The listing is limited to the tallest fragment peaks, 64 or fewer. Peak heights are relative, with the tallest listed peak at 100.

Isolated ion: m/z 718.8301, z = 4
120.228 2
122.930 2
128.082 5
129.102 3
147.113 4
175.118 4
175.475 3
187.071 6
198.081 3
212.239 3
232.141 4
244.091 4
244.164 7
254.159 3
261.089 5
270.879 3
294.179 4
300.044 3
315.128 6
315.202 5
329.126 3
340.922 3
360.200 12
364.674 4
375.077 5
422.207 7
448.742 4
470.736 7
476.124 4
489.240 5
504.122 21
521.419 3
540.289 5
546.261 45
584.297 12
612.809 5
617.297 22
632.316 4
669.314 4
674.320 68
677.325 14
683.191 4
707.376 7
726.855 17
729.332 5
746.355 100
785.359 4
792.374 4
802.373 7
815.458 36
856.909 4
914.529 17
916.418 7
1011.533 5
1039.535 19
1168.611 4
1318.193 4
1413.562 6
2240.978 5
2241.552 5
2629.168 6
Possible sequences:
* RPQYSNPPVQGEVMEGADNQGAGEQGR isolated at M+1	strong, 90%
Molecular formula: C117H183N39O44S
Protein match: Y-box-binding protein 1 (YBX1, P67809)
Residues: 205-231
Organism: Homo sapiens
Neutral mass: 2871.291 Da (M+1 peak)
Residues the ladder does not order: R1-P2, Q3-S5, G16-D18
What each peak is:
175.12  y1
187.07  GE internal
232.14  y2
244.09  GAD internal
254.16  b2
261.09  ME internal
294.18  PPV internal
315.13  QGE internal
360.20  y3
364.67  b6-H2O++
422.21  b7++
470.74  b8++
489.24  y4
546.26  y5
584.30  b10++
612.81  b11++
617.30  y6
632.32  b5
674.32  y7
677.33  b12++
726.86  b13++
729.33  b6-NH3
746.36  b6
785.36  y8-NH3
792.37  b14++
802.37  y8
856.91  b15++
916.42  y9
1011.53  a9
1039.54  b9

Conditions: The biological source of the sample is Homo sapiens. The proteins underwent trypsin digestion. Fragmentation method: HCD.